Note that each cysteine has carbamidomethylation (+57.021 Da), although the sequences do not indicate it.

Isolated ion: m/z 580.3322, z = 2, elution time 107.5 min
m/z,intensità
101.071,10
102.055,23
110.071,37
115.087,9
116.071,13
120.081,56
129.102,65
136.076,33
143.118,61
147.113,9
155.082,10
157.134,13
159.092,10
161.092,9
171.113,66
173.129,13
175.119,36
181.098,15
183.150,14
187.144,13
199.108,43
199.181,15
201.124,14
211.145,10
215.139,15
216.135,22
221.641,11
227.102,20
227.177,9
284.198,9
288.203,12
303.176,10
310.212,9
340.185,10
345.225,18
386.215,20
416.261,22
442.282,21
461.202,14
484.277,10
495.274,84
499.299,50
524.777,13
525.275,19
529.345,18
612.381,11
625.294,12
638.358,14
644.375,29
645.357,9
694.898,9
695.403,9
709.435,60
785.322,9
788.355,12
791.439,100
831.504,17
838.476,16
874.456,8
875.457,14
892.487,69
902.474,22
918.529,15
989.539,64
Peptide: GLPTFDLLQR
Assignment confidence: 90%
Theoretical neutral mass: 1158.6397 Da
Error: +8.7 ppm
Backbone bonds with an ion: 8 of 9
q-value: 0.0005
Observed mass: 1158.650 Da
Stretches of unproven order: G1-L2
Fragment matches: 101.071 imm. Q; 120.081 imm. F; 143.118 a_2+; 171.113 b_2+; 175.119 y_1+; 181.098 PT-H2O internal; 183.150 LP-CO internal; 199.108 PT internal; 199.181 LL-CO internal; 211.145 LP internal; 227.177 LL internal; 303.176 y_2+; 416.261 y_3+; 461.202 PTFD internal; 495.274 y_8++; 529.345 y_4+; 644.375 y_5+; 791.439 y_6+; 875.457 y_7-NH3+; 892.487 y_7+; 989.539 y_8+
Likely co-fragmented peptide: LTLKNPDEHIILPEIISKEPLGPAVR, charge 5, m/z 579.34; its peaks: 215.139 b_2+; 345.225 y_3+; 499.299 y_5+; 612.381 y_6+; 709.435 y_7+; 838.476 y_8+

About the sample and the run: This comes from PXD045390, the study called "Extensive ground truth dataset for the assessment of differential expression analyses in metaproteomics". The peptides come from proteins digested with trypsin. MS/MS on Orbitrap Exploris 480, fragmentation by HCD.